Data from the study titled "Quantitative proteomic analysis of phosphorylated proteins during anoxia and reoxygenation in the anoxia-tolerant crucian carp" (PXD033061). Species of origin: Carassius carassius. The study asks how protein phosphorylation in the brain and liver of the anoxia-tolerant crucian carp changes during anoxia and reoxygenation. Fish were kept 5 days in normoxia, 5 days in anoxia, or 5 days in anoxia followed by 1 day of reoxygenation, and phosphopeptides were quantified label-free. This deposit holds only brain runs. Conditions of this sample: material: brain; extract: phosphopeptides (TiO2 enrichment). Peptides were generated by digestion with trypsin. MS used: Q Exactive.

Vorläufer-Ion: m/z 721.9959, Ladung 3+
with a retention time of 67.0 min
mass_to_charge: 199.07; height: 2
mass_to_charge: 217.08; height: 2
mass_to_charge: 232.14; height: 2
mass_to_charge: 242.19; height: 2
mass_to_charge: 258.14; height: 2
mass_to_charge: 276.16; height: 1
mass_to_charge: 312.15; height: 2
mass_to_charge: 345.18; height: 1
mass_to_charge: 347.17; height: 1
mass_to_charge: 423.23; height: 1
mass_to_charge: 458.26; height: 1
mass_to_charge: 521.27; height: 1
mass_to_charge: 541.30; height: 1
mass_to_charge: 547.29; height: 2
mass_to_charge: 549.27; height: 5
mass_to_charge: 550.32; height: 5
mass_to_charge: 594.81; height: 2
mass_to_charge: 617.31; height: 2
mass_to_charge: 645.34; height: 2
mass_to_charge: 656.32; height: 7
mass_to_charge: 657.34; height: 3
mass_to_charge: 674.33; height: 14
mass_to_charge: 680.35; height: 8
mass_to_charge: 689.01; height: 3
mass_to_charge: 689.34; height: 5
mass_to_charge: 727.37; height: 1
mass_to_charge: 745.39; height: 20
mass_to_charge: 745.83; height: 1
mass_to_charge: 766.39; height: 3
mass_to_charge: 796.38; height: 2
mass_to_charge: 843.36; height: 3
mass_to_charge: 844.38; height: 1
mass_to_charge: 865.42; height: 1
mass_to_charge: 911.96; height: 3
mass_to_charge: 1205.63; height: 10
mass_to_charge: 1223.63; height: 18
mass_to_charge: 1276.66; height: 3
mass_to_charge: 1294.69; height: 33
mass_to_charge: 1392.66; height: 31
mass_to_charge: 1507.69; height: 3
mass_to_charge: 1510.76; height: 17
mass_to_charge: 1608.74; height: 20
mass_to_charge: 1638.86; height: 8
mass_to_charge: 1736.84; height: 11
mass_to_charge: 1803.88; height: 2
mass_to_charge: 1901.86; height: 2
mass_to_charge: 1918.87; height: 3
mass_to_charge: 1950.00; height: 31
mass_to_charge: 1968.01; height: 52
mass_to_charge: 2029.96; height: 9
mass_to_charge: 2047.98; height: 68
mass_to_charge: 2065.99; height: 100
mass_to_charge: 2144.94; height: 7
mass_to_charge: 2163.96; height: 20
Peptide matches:
* ESLKTDPNRLS[Phospho]PVGS[Phospho]FEK	0.99
Chemical formula: C87H144N24O36P2; Theoretical neutral mass: 2162.9650 Da; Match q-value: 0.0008; Order taken from the database: E1-S2, L3-K4, T5-D6, P7-R9, L10-S11, P12-S15, E17-K18
Peak assignments: 199.07 -> b2-H2O | 217.08 -> b2 | 258.14 -> y2-H2O | 276.16 -> y2 | 312.15 -> b3-H2O | 345.18 -> internal-KTD | 423.23 -> y3 | 458.26 -> b4 | 521.27 -> b9^2 | 541.30 -> b5-H2O | 549.27 -> y5-H3PO4 | 656.32 -> b6-H2O | 674.33 -> b6 | 689.34 -> precursor-H3PO4^3 | 745.39 -> y7-H3PO4 | 745.83 -> y12^2 | 843.36 -> y7 | 1223.63 -> b11-H3PO4 | 1392.66 -> y12-H3PO4 | 1507.69 -> y13-H3PO4 | 1608.74 -> y14-H3PO4 | 1736.84 -> y15-H3PO4 | 2163.96 -> precursor